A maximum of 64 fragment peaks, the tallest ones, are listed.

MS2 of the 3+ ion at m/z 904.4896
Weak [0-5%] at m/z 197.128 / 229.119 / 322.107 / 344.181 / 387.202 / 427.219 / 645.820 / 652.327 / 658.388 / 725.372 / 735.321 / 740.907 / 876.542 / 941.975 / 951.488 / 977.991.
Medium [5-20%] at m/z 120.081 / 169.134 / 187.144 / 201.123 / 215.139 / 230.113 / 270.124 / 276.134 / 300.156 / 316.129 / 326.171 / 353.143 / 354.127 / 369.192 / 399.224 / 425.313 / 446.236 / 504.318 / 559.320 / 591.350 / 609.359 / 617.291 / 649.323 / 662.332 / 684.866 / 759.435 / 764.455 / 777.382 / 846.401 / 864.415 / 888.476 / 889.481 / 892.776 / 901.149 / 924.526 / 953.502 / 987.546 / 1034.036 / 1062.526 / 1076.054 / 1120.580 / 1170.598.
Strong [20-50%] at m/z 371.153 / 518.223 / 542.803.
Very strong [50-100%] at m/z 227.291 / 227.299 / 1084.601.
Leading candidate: SM[Oxidation]SLTLQSPPIITLEPVETVINAGGK, probability 90%
Formula: C119H203N29O40S | Intensity explained: 36% | Species: Homo sapiens | Stretches of unproven order: S1-S3, L4-L6, P9-E15, N22-K26
Fragment assignments: b3 = 322.107 | internal EPV = 326.171 | internal TLE = 344.181 | internal PVET = 427.219 | y5 = 446.236 | b5-H2O = 518.223 | y11²⁺ = 542.803 | y6 = 559.320 | b6 = 649.323 | y7 = 658.388 | y8 = 759.435 | b7 = 777.382 | b8-H2O = 846.401 | b8 = 864.415 | y9 = 888.476 | y9 isotope = 889.481 | y18²⁺ = 924.526 | y10 = 987.546 | y11 = 1084.601

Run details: Derived from Homo sapiens. The proteins were cleaved with trypsin. Setup: Orbitrap Exploris 480, HCD.